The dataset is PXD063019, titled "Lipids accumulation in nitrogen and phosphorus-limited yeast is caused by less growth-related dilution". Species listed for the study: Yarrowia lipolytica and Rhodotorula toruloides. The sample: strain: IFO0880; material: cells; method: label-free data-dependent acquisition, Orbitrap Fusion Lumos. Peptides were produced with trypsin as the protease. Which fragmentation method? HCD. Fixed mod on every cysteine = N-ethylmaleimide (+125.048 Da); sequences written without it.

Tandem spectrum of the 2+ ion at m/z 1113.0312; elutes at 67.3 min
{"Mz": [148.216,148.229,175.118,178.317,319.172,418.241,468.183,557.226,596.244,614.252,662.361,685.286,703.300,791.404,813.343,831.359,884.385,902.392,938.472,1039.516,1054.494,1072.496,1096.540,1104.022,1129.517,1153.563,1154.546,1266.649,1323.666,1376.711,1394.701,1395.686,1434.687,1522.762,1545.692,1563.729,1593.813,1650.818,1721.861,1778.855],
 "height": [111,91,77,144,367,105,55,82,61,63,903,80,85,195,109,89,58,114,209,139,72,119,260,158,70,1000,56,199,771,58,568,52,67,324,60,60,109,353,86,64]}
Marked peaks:
  1153.563 y11
  662.361 y6
  1323.666 y13
  1394.701 y14
  319.172 y3
  1650.818 y17
  1522.762 y15
  1096.540 y10
  938.472 y8
  1266.649 y12
  791.404 y7
  1104.022 p-H2O++
  1039.516 y9
  1072.496 b14
  902.392 b12
  1593.813 y16
  813.343 b11-H2O
  418.241 y4
  831.359 b11
  1721.861 y18
  703.300 b10
  557.226 b8-H2O
  685.286 b10-H2O
  175.118 y1
  1054.494 b14-H2O
  1129.517 b15
  1778.855 y19
  614.252 b9-H2O
  1545.692 b19-H2O
  884.385 b12-H2O
  1376.711 y14-H2O
Assignment: ASGGSSGAGAQAGLGGTFEPFVGSR
Confidence in the match: almost certain, 99%
Mods: none | Calculated monoisotopic mass: 2224.0509 Da | Precursor error: -1.4 ppm | Explained intensity: 91% | Bonds covered: 17 of 24 | Stretches of unproven order: A1-S6, P20-F21, G23-S24